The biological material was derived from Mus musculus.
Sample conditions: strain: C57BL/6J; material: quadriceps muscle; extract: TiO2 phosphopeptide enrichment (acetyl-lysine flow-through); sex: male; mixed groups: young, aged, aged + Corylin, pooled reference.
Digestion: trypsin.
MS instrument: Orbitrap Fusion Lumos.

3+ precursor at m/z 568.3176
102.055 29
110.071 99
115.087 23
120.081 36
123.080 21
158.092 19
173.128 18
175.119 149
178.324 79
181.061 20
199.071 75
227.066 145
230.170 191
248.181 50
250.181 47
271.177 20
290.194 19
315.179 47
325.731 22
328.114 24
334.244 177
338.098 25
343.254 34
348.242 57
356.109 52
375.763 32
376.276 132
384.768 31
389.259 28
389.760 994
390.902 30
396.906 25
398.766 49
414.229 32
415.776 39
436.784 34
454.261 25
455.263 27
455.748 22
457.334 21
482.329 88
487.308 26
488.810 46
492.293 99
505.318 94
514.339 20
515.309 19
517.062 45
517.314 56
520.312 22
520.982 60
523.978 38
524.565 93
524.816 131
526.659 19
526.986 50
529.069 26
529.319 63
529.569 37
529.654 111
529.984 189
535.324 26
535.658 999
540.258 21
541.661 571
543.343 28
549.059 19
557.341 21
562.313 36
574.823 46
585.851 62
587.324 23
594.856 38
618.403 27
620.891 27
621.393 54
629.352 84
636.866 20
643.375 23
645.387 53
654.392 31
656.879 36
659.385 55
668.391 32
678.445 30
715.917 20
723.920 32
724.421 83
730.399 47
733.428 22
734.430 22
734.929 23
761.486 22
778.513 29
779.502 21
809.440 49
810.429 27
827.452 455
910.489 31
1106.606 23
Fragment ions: 175.119 [y1 +R], 492.293 [y4 +GFL], 629.352 [y5 +H], 315.179 [y5(2+)], 730.399 [y6 +T], 827.452 [y7 +P], 414.229 [y7(2+)], 343.254 [b1 +(tmt)-L], 250.181 [b2(2+) +R], 348.242 [b4(2+) +PV], 158.092 [y1-NH3], 271.177 [y2-NH3], 809.440 [y7-H2O], 810.429 [y7-NH3], 910.489 [y8-H3PO4], 455.748 [y8-H3PO4(2+)], 1106.606 [y10-H3PO4], 482.329 [b2-NH3], 290.194 [b3-NH3(2+)], 678.445 [b4-NH3], 778.513 [b5-H3PO4], 389.760 [b5-H3PO4(2+)], 488.810 [b7-H3PO4(2+)], 557.341 [b8-H3PO4(2+)], 585.851 [b9-H3PO4(2+)], 659.385 [b10-H3PO4(2+)], 535.658 [precursor-H3PO4(3+)], 562.313 [precursor-H2O(3+)], 540.258 [int. PTHGF], 110.071 [Imm-H], 120.081 [Imm-F], 230.170 [tag ion]
Best match: (tmt)-LRPVT(ph)PTHGFLR
Conf.: 0.99
Competing matches: none close
Mods: a TMT 6/10/11-plex tag on the N-terminus and phosphorylation on T5
Theoretical neutral mass: 1701.9283 Da
Precursor error: +1.6 ppm
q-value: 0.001
Taxon: Mus musculus
Specificity: one end was not made by the enzyme
Residues whose order the peaks leave open: P3-V4, G9-L11